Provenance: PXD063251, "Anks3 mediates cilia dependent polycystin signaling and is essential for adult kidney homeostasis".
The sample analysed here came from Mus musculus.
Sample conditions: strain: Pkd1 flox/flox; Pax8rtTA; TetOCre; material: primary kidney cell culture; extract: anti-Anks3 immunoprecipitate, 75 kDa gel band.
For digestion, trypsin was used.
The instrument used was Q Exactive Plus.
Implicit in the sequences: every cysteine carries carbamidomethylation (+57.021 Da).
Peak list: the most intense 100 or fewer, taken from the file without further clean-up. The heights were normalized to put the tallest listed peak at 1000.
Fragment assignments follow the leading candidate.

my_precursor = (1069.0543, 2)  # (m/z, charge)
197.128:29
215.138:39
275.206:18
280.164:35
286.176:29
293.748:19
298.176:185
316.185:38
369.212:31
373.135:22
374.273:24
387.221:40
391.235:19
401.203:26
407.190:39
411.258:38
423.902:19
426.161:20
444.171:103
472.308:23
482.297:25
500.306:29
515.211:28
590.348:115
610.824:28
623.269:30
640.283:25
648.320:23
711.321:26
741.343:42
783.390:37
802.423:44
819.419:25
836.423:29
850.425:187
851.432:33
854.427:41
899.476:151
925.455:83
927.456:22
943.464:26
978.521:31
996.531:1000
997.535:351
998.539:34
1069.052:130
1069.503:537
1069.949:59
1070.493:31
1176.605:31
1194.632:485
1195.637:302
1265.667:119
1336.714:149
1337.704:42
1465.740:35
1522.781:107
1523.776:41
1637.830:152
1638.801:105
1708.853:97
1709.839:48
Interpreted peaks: 197.128 b2-18, 215.138 b2, 275.206 y2, 286.176 internal TLA, 298.176 b3-18, 316.185 b3, 373.135 internal AN(deam)GE, 374.273 y3, 387.221 internal TTLA, 401.203 internal TLAN(deam), 407.190 internal PPPD, 411.258 b4-18, 472.308 a5, 482.297 b5-18, 500.306 b5, 590.348 y5, 623.269 internal PPPDSE, 783.390 b8-18, 802.423 y7, 819.419 y16^2, 854.427 b9-18, 899.476 y8, 925.455 b10-18, 943.464 b10, 978.521 y9-18, 996.531 y9, 997.535 y9 13C, 998.539 y9 13C2, 1069.052 p^2, 1176.605 y11-18, 1194.632 y11, 1195.637 y11 13C, 1265.667 y12, 1336.714 y13, 1465.740 y14, 1522.781 y15, 1523.776 y15 13C, 1637.830 y16, 1708.853 y17
Candidates, best first:
- LTTLAN(deam)GEAAPTPPPDSEVKK (prob. 0.99)
Calculated mass: 2136.0950 Da
Mass error: -0.5 ppm
Explained intensity: 74%
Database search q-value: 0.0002
Stretches of unproven order: L1-T2, P11-T12, P15-D16, S17-E18